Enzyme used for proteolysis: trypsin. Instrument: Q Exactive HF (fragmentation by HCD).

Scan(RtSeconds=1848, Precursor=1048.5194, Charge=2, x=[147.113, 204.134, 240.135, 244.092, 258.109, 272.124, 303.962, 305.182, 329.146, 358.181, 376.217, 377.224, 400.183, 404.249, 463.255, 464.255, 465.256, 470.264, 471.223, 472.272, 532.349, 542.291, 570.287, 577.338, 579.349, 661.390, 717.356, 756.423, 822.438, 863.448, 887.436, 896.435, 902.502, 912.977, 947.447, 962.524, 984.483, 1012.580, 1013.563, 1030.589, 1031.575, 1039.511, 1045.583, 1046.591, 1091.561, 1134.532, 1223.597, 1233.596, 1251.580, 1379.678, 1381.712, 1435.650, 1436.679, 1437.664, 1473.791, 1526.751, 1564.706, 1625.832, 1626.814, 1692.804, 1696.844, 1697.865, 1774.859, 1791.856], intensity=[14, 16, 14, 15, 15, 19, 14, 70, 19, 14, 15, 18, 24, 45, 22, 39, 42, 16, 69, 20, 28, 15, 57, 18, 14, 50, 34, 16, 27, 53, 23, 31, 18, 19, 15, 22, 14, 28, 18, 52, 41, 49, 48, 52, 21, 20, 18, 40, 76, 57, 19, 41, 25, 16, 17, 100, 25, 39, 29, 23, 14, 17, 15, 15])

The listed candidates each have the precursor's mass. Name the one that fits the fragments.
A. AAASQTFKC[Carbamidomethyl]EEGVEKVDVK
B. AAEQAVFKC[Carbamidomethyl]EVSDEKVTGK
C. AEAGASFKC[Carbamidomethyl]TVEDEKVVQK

B (AAEQAVFKC[Carbamidomethyl]EVSDEKVTGK). The matched b and y ions number 1 for A, 27 for B and 7 for C.

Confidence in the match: confident, 99%
Assignments:
* 1526.751 = y13
* 1251.580 = y11
* 305.182 = y3
* 471.223 = b5
* 1379.678 = y12
* 570.287 = b6
* 863.448 = y8
* 661.390 = y6
* 1039.511 = parent-H2O^2
* 404.249 = y4
* 1435.650 = b13
* 1233.596 = b11
* 1625.832 = y14
* 717.356 = b7
* 896.435 = b16^2
* 532.349 = y5
* 1564.706 = b14
* 400.183 = b4
* 1692.804 = b15
* 887.436 = b16-H2O^2
* 962.524 = y9
* 1091.561 = y10
* 1134.532 = b10
* 912.977 = y16^2
* 329.146 = internal AEQ
* 272.124 = b3
* 204.134 = y2
* 1791.856 = b16
* 258.109 = internal EQ
* 542.291 = a6
* 1774.859 = b16-NH3
* 1696.844 = y15
* 147.113 = y1